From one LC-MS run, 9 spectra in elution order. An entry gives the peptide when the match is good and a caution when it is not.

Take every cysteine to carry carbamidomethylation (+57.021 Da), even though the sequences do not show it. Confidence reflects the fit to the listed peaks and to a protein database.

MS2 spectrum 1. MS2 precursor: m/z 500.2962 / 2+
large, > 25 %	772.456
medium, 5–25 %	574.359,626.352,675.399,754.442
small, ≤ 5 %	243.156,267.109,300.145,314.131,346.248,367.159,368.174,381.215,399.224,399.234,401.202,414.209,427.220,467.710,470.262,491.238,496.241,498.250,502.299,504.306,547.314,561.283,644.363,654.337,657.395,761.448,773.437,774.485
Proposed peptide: GGIPTDIAKK - leaning, 80% / GGIPSEIAKK - doubtful, 10%
Another sequence also explains some of the peaks.
Peak assignments, assuming the first: {"346.248": "y3", "401.202": "TDIA internal", "427.220": "IPTD internal", "574.359": "y5", "626.352": "a7", "654.337": "b7", "657.395": "y6-H2O", "675.399": "y6", "754.442": "y7-H2O", "772.456": "y7"}

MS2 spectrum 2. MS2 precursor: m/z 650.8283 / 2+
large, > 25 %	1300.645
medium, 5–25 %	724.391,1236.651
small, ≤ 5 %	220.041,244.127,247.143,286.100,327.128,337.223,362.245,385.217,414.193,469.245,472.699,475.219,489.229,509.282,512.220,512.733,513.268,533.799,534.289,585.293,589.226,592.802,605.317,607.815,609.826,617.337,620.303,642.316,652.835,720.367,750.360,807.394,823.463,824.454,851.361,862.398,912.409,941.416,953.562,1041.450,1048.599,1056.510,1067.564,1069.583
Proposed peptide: SM[+15.9949]DKVAYETLK - fairly confident, 90%
Peak assignments: {"512.220": "b9-H2O²⁺", "513.268": "b5-CH4SO", "533.799": "y9²⁺", "642.316": "precursor-NH3²⁺", "724.391": "y6", "823.463": "y7", "1041.450": "b9", "1300.645": "precursor"}

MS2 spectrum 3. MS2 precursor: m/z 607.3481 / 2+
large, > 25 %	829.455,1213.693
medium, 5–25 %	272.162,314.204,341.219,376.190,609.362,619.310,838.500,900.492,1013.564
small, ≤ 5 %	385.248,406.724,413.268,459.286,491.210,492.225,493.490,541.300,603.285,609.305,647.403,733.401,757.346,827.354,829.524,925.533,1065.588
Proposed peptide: VLTIPNTVNSR - tentative, 60%
Peak assignments: {"314.204": "b3", "376.190": "y3", "838.500": "b8", "900.492": "y8", "1213.693": "precursor"}

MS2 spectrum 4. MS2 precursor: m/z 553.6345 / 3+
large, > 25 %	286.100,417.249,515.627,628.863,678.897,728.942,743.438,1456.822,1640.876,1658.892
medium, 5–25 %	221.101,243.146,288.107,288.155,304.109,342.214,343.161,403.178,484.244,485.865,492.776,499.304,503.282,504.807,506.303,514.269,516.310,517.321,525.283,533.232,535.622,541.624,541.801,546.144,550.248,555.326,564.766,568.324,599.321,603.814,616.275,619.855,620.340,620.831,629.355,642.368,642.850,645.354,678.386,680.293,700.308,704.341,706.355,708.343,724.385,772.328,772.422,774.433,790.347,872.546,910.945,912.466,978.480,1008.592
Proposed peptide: DSTVFTHKLNVGGGVK - fairly confident, 95%
Peak assignments: {"286.100": "b3-H2O", "288.155": "STV internal", "304.109": "b3", "342.214": "y4-H2O", "403.178": "b4", "417.249": "y5", "504.807": "y10²⁺", "516.310": "y6", "550.248": "b5", "555.326": "y11²⁺", "619.855": "y12-H2O²⁺", "620.340": "y12-NH3²⁺", "628.863": "y12²⁺", "678.386": "y13²⁺", "743.438": "y8", "772.422": "y15²⁺", "1008.592": "y10", "1456.822": "y14"}

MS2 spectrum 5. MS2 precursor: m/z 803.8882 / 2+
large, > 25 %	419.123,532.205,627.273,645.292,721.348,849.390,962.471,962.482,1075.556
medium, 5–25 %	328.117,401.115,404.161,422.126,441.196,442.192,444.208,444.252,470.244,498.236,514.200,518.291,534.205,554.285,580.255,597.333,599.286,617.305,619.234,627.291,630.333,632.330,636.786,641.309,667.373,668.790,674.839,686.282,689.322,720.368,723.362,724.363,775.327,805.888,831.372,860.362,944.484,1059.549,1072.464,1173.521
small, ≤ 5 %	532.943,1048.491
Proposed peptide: EECIIIEDSTNGVK - fairly confident, 90%
Peak assignments: {"401.115": "b3-H2O", "419.123": "b3", "514.200": "b4-H2O", "518.291": "y5", "532.205": "b4", "627.273": "b5-H2O", "645.292": "b5", "674.839": "y12²⁺", "831.372": "y8-H2O", "849.390": "y8", "962.482": "y9", "1075.556": "y10"}

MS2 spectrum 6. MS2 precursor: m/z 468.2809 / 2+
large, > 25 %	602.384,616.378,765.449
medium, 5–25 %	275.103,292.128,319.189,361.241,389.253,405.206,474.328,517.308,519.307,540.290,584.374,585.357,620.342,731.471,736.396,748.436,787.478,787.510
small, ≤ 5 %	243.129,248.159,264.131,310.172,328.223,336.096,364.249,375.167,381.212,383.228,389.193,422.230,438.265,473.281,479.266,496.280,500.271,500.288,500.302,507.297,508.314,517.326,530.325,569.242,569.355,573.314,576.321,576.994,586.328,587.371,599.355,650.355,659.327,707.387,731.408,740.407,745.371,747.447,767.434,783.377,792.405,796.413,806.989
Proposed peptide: GLYQILTK - confident, 99%
Peak assignments: {"248.159": "y2", "264.131": "YQ-CO internal", "292.128": "YQ internal", "328.223": "ILT internal", "361.241": "y3", "383.228": "y6²⁺", "474.328": "y4", "584.374": "y5-H2O", "585.357": "y5-NH3", "602.384": "y5", "765.449": "y6"}

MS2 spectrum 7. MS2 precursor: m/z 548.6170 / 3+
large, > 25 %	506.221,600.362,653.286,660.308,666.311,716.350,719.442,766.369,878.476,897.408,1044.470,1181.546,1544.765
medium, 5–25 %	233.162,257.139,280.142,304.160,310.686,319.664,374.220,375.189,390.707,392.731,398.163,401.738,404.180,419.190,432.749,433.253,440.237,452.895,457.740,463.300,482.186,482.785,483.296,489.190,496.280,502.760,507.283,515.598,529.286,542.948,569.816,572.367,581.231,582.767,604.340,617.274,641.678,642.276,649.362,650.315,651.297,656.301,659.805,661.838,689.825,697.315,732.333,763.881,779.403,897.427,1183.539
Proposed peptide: VLIHHFMLFSDER - confident, 99%
Peak assignments: {"304.160": "y2", "374.220": "b6²⁺", "419.190": "y3", "463.300": "b4", "489.190": "y4-NH3", "496.280": "b8²⁺", "506.221": "y4", "515.598": "y12³⁺", "542.948": "precursor-NH3³⁺", "569.816": "b9²⁺", "572.367": "a5", "582.767": "y9-NH3²⁺", "600.362": "b5", "651.297": "y10-NH3²⁺", "653.286": "y5", "659.805": "y10²⁺", "661.838": "b11-H2O²⁺", "716.350": "y11²⁺", "763.881": "y12-H2O²⁺", "766.369": "y6", "878.476": "b7", "897.408": "y7", "1044.470": "y8", "1181.546": "y9", "1544.765": "y12"}

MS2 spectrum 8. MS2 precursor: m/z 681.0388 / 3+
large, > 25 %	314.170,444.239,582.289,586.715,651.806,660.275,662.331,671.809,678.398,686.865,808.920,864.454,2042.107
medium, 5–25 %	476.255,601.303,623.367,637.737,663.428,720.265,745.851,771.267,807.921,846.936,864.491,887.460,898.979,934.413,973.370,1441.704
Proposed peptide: ELAIEILKEDPKWTEAR - fairly confident, 90%
Peak assignments: {"314.170": "b3", "444.239": "y7²⁺", "476.255": "y4", "662.331": "y5", "686.865": "y11²⁺", "807.921": "y13²⁺", "864.454": "y14²⁺", "887.460": "y7"}

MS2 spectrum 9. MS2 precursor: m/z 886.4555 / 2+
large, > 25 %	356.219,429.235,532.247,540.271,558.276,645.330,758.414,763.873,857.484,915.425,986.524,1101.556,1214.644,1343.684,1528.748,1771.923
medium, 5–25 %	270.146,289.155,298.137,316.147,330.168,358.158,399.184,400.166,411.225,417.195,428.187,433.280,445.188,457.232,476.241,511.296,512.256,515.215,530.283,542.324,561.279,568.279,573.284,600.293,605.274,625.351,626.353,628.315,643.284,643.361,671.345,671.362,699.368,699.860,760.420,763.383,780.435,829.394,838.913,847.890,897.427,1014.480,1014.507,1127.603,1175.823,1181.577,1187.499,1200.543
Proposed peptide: DSIIEIDEVIINENR - confident, 99%
Peak assignments: {"298.137": "b3-H2O", "316.147": "b3", "356.219": "IIE internal", "358.158": "EID internal", "411.225": "b4-H2O", "429.235": "b4", "457.232": "IDEV internal", "515.215": "y4-NH3", "530.283": "a5", "532.247": "y4", "540.271": "b5-H2O", "558.276": "b5", "643.361": "a6", "645.330": "y5", "671.362": "b6", "758.414": "y6", "857.484": "y7", "897.427": "b8-H2O", "915.425": "b8", "986.524": "y8", "1014.507": "b9", "1101.556": "y9", "1214.644": "y10", "1343.684": "y11"}

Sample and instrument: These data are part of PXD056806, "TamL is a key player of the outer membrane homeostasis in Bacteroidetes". Species sampled: Flavobacterium johnsoniae. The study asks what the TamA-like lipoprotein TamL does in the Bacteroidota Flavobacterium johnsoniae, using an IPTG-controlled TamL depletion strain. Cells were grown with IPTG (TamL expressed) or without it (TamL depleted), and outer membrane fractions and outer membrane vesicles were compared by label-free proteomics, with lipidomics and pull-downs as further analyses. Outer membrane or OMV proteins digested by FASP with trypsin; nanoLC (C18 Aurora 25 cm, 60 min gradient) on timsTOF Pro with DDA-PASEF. Conditions of this sample: medium: CYE medium. Digestion was done with trypsin. Instrument for these spectra: timsTOF Pro.